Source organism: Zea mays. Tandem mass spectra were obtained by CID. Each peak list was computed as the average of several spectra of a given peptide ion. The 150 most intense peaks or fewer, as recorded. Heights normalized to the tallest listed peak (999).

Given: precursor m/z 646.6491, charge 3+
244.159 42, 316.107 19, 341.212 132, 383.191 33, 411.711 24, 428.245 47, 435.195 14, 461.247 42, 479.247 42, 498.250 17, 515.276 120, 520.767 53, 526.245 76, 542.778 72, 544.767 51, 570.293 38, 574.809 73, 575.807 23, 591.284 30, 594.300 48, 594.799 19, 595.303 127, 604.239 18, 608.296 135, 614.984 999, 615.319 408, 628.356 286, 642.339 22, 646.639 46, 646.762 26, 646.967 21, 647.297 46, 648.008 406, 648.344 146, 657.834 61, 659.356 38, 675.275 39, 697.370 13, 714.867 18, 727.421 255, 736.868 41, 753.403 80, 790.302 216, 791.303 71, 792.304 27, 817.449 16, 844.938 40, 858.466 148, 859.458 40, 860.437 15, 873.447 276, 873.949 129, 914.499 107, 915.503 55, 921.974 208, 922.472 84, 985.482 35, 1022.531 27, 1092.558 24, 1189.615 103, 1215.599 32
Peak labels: 817.449 = y7; 914.499 = y8; 574.809 = y10^2; 608.296 = y16^3; 604.239 = b5; 675.275 = b6; 790.302 = b7; 646.639 = prec^3; 646.967 = prec^3+i; 647.297 = prec^3+2i; 791.303 = b7+i; 792.304 = b7+2i; 915.503 = y8+i
First choice: DGFFHADPHPGNILIC[Carbamidomethyl]K - 90%
Mods: carbamidomethylation on C16 | Explained intensity: 15% | Order not fixed by the main ion series: G2-H5, P8-H9, G11-K17